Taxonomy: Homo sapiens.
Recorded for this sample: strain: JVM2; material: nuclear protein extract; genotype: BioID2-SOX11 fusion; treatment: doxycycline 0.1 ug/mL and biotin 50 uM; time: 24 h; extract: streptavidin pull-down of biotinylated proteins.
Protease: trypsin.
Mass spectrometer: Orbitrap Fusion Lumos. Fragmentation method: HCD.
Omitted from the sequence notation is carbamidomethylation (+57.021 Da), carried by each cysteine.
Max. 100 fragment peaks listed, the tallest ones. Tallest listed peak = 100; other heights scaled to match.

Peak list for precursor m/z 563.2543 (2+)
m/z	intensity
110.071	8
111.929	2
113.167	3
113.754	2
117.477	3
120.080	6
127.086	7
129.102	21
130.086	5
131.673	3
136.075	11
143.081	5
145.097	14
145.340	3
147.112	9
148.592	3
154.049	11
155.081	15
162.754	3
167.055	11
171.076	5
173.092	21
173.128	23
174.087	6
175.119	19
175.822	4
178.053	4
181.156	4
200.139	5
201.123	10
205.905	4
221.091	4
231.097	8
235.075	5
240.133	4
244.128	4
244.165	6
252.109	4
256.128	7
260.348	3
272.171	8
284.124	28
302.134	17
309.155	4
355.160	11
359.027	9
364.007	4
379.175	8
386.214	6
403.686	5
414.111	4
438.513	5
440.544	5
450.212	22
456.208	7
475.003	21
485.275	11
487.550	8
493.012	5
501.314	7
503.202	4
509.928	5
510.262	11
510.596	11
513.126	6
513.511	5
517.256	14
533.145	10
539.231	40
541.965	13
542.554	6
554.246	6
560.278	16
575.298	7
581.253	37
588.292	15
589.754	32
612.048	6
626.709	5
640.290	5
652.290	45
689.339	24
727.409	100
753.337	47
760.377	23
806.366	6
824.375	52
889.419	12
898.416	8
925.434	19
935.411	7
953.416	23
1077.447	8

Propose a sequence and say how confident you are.
ATEATAMAM(ox)GR (confident)

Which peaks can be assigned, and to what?
145.10: a2+; 155.08: b2-H2O+; 173.09: b2+; 175.12: y1+; 244.13: ATA internal; 284.12: b3-H2O+; 302.13: b3+; 355.16: b4-H2O+; 379.18: y3+; 386.21: y4-CH4SO+; 403.69: y8-H2O++; 450.21: y4+; 456.21: b5-H2O+; 517.26: y5-CH4SO+; 554.25: precursor-H2O++; 581.25: y5+; 588.29: y6-CH4SO+; 652.29: y6+; 689.34: y7-CH4SO+; 753.34: y7+; 760.38: y8-CH4SO+; 806.37: y8-H2O+; 824.38: y8+; 889.42: y9-CH4SO+; 935.41: y9-H2O+; 953.42: y9+

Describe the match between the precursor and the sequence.
With a calculated m/z of 563.2550, the error comes to -1.2 ppm.

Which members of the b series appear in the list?
b2 and b3.